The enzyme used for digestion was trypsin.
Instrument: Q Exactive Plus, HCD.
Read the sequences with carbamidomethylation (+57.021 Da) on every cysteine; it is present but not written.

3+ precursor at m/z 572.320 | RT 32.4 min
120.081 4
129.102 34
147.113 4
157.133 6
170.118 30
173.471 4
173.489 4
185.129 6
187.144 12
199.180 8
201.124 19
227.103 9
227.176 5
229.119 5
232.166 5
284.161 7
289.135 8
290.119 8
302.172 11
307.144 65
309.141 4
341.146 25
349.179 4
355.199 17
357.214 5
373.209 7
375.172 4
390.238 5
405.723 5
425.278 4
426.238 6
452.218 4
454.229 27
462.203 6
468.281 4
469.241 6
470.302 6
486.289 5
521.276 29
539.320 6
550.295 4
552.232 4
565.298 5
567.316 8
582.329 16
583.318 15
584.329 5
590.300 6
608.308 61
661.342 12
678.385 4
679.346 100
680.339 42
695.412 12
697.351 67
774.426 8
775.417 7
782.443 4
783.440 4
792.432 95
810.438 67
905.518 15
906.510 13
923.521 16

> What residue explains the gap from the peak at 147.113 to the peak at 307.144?
Delta = 160.031; match: cysteine (C) with carbamidomethylation (residue mass 160.031).

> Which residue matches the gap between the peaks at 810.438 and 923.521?
Gap: 113.083 | Match: leucine or isoleucine (L/I) | Residue mass: 113.084

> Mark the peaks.
129.102 = y1-H2O | 147.113 = y1 | 157.133 = int LA-CO | 185.129 = int LA | 199.180 = int LL-CO | 201.124 = a2 | 227.103 = int PE | 227.176 = int LL | 229.119 = b2 | 284.161 = int SK(hib)-H2O | 289.135 = y2-H2O | 290.119 = y2-NH3 | 302.172 = int SK(hib) | 307.144 = y2 | 341.146 = int PEN | 349.179 = b6^2 | 355.199 = int KPE | 357.214 = b3 | 373.209 = int ASK(hib) | 375.172 = int K(hib)C | 405.723 = b7^2 | 454.229 = int PENL | 462.203 = int SK(hib)C | 468.281 = int LKPE | 469.241 = int KPEN | 521.276 = y3 | 565.298 = b5-H2O | 567.316 = int PENLL | 590.300 = y4-H2O | 608.308 = y4 | 679.346 = y5 | 697.351 = b6 | 774.426 = y6-H2O | 782.443 = a7 | 792.432 = y6 | 810.438 = b7 | 905.518 = y7 | 923.521 = b8

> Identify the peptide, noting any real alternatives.
DLKPENLLLASK(hib)CK
Confidence: probable, 90%
Other contenders: n/a

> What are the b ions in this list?
b2, b3, b6, b7 and b8.

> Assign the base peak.
It is y5 at m/z 679.346: the last 5 residues (ASKCK), charge 1+.